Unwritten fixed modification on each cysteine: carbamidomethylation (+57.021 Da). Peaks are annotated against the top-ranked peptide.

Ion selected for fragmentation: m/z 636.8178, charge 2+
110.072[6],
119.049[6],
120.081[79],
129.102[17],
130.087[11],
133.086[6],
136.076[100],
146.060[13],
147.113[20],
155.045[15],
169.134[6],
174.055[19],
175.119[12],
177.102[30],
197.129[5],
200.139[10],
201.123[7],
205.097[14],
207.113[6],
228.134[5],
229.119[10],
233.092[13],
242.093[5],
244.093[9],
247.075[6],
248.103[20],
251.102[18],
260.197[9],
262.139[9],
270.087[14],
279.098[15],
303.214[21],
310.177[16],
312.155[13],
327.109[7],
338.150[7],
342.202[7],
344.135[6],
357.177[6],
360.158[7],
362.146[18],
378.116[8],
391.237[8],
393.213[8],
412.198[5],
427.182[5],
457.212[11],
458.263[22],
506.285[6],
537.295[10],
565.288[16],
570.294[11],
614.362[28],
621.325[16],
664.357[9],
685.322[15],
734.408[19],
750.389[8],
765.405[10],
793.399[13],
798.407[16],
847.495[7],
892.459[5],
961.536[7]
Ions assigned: Y immonium (136.076); b2 (248.103); y1 (147.113); y6-CH4SO (734.408); b3 (362.146); y1-H2O (129.102); y5-CH4SO (621.325); y6 (798.407); y2 (310.177); y5 (685.322); y3 (457.212); y1-NH3 (130.087); y4 (570.294); y3-CH4SO (393.213); y8-CH4SO (961.536); y7-CH4SO (847.495); internal-LLD (342.202); b3-H2O (344.135)
Candidates, best first:
  GW[Trp->Kynurenin]NLLDLM[Oxidation]YK 90%
Modifications: oxidation to kynurenine on W2 and oxidation on M8
Molecular formula: C58H89N13O17S
Theoretical neutral mass: 1271.6220 Da
Share of listed intensity explained: 37%
Bond coverage: 8 of 9
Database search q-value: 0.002
Order not shown by the fragments: G1-W2

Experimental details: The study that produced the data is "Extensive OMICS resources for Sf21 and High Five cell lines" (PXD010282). Species listed for the study: Spodoptera frugiperda and Trichoplusia ni. Digestion protease: trypsin. Peaks come from MaxQuant's processed lists, in which most multiply charged fragments are given as 1+.